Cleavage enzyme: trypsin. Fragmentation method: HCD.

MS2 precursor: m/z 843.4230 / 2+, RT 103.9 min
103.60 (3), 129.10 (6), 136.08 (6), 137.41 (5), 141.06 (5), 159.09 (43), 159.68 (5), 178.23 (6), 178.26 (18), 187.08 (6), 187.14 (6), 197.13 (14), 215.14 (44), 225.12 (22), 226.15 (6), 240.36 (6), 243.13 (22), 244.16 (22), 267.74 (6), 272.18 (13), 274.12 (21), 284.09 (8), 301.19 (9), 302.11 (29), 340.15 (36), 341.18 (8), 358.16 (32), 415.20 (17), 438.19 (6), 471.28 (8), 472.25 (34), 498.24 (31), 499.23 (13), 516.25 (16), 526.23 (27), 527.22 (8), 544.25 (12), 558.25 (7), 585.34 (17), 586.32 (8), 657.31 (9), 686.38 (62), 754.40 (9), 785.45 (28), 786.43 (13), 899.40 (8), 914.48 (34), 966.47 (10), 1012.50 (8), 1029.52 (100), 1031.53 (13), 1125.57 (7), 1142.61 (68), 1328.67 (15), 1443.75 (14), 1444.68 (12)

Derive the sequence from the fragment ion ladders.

With a charge of 2+, the precursor at m/z 843.4230 amounts to 1684.831 Da as a neutral molecule.

y series from the C-terminal end, starting value H2O + H+ (19.018):
y2 244.16: +225.14 = a gap that could be K + P
y4 472.25: +228.09 = a gap that could be M + P, or N + N
y5 585.34: +113.09 = L/I
y6 686.38: +101.04 = T
y7 785.45: +99.07 = V
y8 914.48: +129.03 = E
y9 1029.52: +115.04 = D
y10 1142.61: +113.09 = L/I
y11 1328.67: +186.06 = W
The last y ion falls 357.17 short of MH+, which corresponds to residues left unassigned

b fragments, read from the N-terminus, starting with one proton (1.007):
b2 243.13: +242.12 = a gap that could be E + L/I, or K + N
b3 358.16: +115.03 = D
b5 657.31: +299.15 = a gap that could be L/I + W

So far the sequence reads {242.12}DWLDEVTL{228.09}{225.14}, with masses in place of the unread parts. I and L are not distinguished.

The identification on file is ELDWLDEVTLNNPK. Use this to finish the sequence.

EL accounts for the 242.12 gap (calc. 242.127).
NN accounts for the 228.09 gap (calc. 228.086).
PK accounts for the 225.14 gap (calc. 225.148).
Whole peptide: calculated 1684.831 Da, measured 1684.831.

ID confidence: almost certain, 99%
Assigned peaks:
- y1-H2O, 129.10
- W immonium, 159.09
- a2, 215.14
- b2-H2O, 225.12
- y2-H2O, 226.15
- b2, 243.13
- y2, 244.16
- int DW-CO, 274.12
- int DW, 302.11
- b3-H2O, 340.15
- y3-NH3, 341.18
- b3, 358.16
- int LDW, 415.20
- y4, 472.25
- b4-H2O, 526.23
- y5, 585.34
- b5, 657.31
- y6, 686.38
- y7, 785.45
- y8, 914.48
- y9-NH3, 1012.50
- y9, 1029.52
- y10-NH3, 1125.57
- y10, 1142.61
- y11, 1328.67